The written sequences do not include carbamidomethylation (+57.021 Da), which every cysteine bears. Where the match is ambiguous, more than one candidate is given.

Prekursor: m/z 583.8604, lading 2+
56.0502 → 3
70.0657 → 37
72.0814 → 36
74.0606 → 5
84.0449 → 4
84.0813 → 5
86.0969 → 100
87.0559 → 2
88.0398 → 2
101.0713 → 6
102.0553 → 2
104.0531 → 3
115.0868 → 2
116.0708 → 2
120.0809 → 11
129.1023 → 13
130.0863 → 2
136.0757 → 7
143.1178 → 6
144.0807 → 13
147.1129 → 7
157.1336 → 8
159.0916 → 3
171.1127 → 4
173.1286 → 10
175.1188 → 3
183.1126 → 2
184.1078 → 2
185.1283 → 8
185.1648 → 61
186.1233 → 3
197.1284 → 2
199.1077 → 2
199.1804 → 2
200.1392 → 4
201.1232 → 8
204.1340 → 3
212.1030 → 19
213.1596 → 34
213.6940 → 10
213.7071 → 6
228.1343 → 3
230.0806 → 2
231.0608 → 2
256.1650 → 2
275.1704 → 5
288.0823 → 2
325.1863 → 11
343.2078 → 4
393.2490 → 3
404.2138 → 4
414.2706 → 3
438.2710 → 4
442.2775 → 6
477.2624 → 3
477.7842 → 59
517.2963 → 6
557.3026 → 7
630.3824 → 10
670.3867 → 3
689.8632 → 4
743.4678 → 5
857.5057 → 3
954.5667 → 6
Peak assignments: 147.1129 y1 +K | 204.1340 y2 +G | 275.1704 y3 +A | 404.2138 y4 +E | 517.2963 y5 +L | 630.3824 y6 +L | 743.4678 y7 +I | 857.5057 y8 +N | 954.5667 y9 +P | 477.7842 y9++ | 213.1596 b2 +IV | 129.1023 y1-H2O | 130.0863 y1-NH3 | 186.1233 y2-H2O | 185.1648 a2 | 184.1078 int. PN-CO | 197.1284 int. VP | 200.1392 int. NI-CO | 212.1030 int. PN | 228.1343 int. NI | 325.1863 int. PNI | 438.2710 int. PNIL | 70.0657 Imm-P | 72.0814 Imm-V | 84.0449 Imm-E-H2O | 84.0813 Imm-K-NH3 | 86.0969 Imm-L/I | 87.0559 Imm-N | 102.0553 Imm-E
Ranking:
1) IVPNILLEAGK | secure
Modifications: none
Elemental formula: C54H95N13O15
Error: -0.7 ppm
Matched intensity: 73%
Taxon: Cryptococcus neoformans
Precursor neutral mass: 1165.706 Da
Order not shown by the fragments: I1-V2

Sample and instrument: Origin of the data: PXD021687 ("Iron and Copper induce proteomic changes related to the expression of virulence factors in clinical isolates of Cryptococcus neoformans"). The sample was prepared from Cryptococcus neoformans VNI. Sample details: strain: clinical isolate 2807 (VNI); material: cytoplasmic protein extract of yeast cells; medium: minimal medium. Protease used: trypsin. MS used: Q Exactive HF.